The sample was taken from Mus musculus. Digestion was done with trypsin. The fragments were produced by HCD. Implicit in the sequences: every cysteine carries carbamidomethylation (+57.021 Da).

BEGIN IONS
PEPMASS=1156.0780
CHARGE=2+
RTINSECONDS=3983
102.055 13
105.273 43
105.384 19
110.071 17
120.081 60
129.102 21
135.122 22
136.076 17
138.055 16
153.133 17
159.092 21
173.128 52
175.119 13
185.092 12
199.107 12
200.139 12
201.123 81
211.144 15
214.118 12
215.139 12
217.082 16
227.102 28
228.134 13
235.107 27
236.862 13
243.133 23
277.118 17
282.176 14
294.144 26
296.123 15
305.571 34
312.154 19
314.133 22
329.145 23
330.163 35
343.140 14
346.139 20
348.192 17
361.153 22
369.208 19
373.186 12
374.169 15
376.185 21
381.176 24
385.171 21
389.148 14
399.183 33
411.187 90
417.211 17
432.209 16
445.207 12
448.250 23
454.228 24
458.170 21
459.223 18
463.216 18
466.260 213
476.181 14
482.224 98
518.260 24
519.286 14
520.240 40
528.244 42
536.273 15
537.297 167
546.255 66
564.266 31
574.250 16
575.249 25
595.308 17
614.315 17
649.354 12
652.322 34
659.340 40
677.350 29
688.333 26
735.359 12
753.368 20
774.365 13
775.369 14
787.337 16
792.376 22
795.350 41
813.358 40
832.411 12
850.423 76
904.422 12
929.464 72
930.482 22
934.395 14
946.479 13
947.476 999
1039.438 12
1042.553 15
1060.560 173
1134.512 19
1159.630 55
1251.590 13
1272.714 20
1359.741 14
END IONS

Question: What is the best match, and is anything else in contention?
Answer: {"SLESFLDCSLVLPPTDAPSEK[+6.0201]": 0.99}

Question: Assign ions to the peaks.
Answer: 102.06 Imm-E, 120.08 Imm-F, 135.12 y1-H2O, 153.13 y1, 173.13 a2, 185.09 int. PS, 199.11 int. PT, 201.12 b2, 211.14 int. LP, 215.14 int. LE-CO, 217.08 int. ES, 235.11 int. SF, 243.13 int. LE, 282.18 y2, 296.12 int. PTD-H2O, 312.15 b3-H2O, 314.13 int. PTD, 330.16 b3, 343.14 int. CSL-H2O, 348.19 int. SFL, 361.15 int. CSL, 369.21 y3, 376.19 int. FLD, 385.17 int. PTDA, 389.15 int. LDC, 399.18 b4-H2O, 411.19 int. PPTD, 448.25 y4-H2O, 463.22 int. SFLD, 466.26 y4, 476.18 int. LDCS, 482.22 int. PPTDA, 519.29 y5-H2O, 536.27 a5, 537.30 y5, 546.26 b5-H2O, 564.27 b5, 649.35 a6, 652.32 y6, 659.34 b6-H2O, 677.35 b6, 735.36 y7-H2O, 753.37 y7, 774.37 b7-H2O, 792.38 b7, 832.41 y8-H2O, 850.42 y8, 929.46 y9-H2O, 934.40 b8-H2O, 947.48 y9, 1039.44 b9, 1042.55 y10-H2O, 1060.56 y10, 1134.51 b10-H2O, 1159.63 y11, 1251.59 b11, 1272.71 y12, 1359.74 y13

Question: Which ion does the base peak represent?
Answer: m/z 947.476 = y9; the last 9 residues (PPTDAPSEK), charge 1+.

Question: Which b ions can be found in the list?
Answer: b2, b3, b5, b6, b7, b9 and b11.